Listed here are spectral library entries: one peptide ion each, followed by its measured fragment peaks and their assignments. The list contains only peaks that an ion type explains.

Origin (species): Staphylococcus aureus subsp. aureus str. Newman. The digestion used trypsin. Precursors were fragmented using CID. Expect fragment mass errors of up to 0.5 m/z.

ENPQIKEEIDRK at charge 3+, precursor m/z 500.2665
226.05=11 (b2-H2O)
244.14=5 (b2)
303.21=11 (y2)
418.27=7 (y3)
419.32=85 (y10(3+))
457.40=10 (y11(3+))
459.42=38 (y7(2+))
515.90=16 (y8(2+))
531.50=9 (y4)
564.37=10 (b5-H2O)
619.71=9 (y10-H2O(2+) or y10-NH3(2+))
628.51=100 (y10(2+))
660.44=5 (y5)
Conf.: secure, 99%

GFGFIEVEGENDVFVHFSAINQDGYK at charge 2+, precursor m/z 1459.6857
651.48=20 (b6)
724.38=23 (y6)
837.47=34 (y7)
908.42=22 (y8 or a9)
995.48=26 (y9)
1142.64=90 (y10)
1199.11=19 (y21(2+))
1279.66=67 (y11)
1294.57=20 (b12)
1357.69=48 (y24(2+))
1378.87=57 (y12)
1508.82=16 (y13-NH3)
1525.79=100 (y13)
1624.78=19 (y14)
1639.82=28 (b15)
1776.97=52 (b16)
1854.01=41 (y16)
1924.07=63 (b17)
Conf.: secure, 99%